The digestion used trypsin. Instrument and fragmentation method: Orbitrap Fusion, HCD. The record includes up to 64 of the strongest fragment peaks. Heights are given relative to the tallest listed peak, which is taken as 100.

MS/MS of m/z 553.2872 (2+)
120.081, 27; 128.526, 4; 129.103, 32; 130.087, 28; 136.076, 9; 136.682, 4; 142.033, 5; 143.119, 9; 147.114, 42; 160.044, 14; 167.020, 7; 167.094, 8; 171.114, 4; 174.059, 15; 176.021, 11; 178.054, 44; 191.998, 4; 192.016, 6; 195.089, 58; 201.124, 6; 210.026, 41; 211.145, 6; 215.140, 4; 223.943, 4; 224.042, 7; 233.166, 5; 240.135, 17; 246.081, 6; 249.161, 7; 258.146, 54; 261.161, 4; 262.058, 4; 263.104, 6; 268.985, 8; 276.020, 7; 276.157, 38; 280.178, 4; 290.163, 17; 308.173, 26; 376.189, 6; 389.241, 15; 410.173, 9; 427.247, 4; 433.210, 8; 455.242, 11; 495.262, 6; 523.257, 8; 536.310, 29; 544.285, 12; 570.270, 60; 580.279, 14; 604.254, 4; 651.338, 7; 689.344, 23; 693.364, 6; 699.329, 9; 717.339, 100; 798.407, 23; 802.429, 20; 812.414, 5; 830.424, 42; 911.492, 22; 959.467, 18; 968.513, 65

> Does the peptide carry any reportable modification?
No, there is none to report.

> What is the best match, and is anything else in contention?
HGIFDFIEK (near certain)

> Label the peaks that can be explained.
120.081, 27 [immonium F]; 128.526, 4 [?]; 129.103, 32 [y1-H2O]; 130.087, 28 [y1-NH3]; 136.076, 9 [?]; 136.682, 4 [?]; 142.033, 5 [?]; 143.119, 9 [internal GI-CO]; 147.114, 42 [y1]; 160.044, 14 [?]; 167.020, 7 [?]; 167.094, 8 [a2]; 171.114, 4 [internal GI]; 174.059, 15 [?]; 176.021, 11 [?]; 178.054, 44 [?]; 191.998, 4 [?]; 192.016, 6 [?]; 195.089, 58 [b2]; 201.124, 6 [?]; 210.026, 41 [?]; 211.145, 6 [?]; 215.140, 4 [?]; 223.943, 4 [?]; 224.042, 7 [?]; 233.166, 5 [internal IF-CO]; 240.135, 17 [?]; 246.081, 6 [?]; 249.161, 7 [?]; 258.146, 54 [y2-H2O]; 261.161, 4 [internal IF]; 262.058, 4 [?]; 263.104, 6 [internal FD]; 268.985, 8 [?]; 276.020, 7 [?]; 276.157, 38 [y2]; 280.178, 4 [a3]; 290.163, 17 [b3-H2O]; 308.173, 26 [b3]; 376.189, 6 [internal IFD]; 389.241, 15 [y3]; 410.173, 9 [internal FDF]; 427.247, 4 [a4]; 433.210, 8 [internal GIFD]; 455.242, 11 [b4]; 495.262, 6 [?]; 523.257, 8 [internal IFDF]; 536.310, 29 [y4]; 544.285, 12 [p-H2O++]; 570.270, 60 [b5]; 580.279, 14 [?]; 604.254, 4 [?]; 651.338, 7 [y5]; 689.344, 23 [a6]; 693.364, 6 [?]; 699.329, 9 [b6-H2O]; 717.339, 100 [b6]; 798.407, 23 [y6]; 802.429, 20 [a7]; 812.414, 5 [b7-H2O]; 830.424, 42 [b7]; 911.492, 22 [y7]; 959.467, 18 [b8]; 968.513, 65 [y8]

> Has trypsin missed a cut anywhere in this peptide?
Zero.

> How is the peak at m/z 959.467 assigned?
The peak at m/z 959.467 is b8: the first 8 residues (HGIFDFIE), charge 1+.

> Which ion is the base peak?
You are looking at b6 at m/z 717.339, which corresponds to the first 6 residues (HGIFDF), charge 1+.

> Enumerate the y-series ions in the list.
y1, y2, y3, y4, y5, y6, y7 and y8.